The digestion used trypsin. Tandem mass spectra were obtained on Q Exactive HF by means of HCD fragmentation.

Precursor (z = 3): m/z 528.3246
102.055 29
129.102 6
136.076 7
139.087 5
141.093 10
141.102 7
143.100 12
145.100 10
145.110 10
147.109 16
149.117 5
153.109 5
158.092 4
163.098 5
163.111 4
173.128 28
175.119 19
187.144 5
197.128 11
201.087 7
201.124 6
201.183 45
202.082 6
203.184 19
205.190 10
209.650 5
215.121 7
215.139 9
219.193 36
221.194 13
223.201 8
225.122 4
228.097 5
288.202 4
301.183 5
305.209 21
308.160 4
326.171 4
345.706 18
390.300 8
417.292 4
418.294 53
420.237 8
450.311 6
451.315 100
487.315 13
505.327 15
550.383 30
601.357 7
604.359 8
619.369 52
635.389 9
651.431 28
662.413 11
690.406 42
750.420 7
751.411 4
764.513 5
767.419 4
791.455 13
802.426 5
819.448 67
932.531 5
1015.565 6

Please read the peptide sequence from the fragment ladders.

Neutral precursor mass: 1581.952 Da, from m/z 528.3246 at charge 3+.

y ions in order from the C-terminus, measured from water plus a proton (19.018):
y1 451.315: +432.297 = K(+304.21)
y2 550.383: +99.068 = V
y3 651.431: +101.048 = T
y4 764.513: +113.082 = L/I
Step from the final y ion to the whole peptide (MH+): 818.45 = an open gap

With a proton (1.007) as the starting point, the b ladder from the N-terminus reads:
b1 418.294: +417.287 = L/I with the terminal +304.21
b2 505.327: +87.033 = S
b3 619.369: +114.042 = N
b4 690.406: +71.037 = A
b5 819.448: +129.042 = E
b6 932.531: +113.083 = L/I
Last b ion to MH+ minus water: 632.42 = an open gap

This spectrum was matched to (+304.21)-LSNAEITVK(+304.21), which has a computed mass of 1581.955 Da. Telling L from I takes more than these masses.

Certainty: 99%
Identified fragments:
y1 451.315
y2 550.383
y3 651.431
y4 764.513
b1 418.294
b2 505.327
b3 619.369
b4 690.406
b5 819.448
b6 932.531
b2-18 487.315
b3-18 601.357
b5-17 802.426
b7-18 1015.565
a1 390.300
a4 662.413
a5 791.455
internal TV-28 173.128
internal IT-28 187.144
internal IT-18 197.128
internal AE 201.087
internal TV 201.124
internal SN 202.082
internal IT 215.139
Imm-E 102.055
intact tag 305.209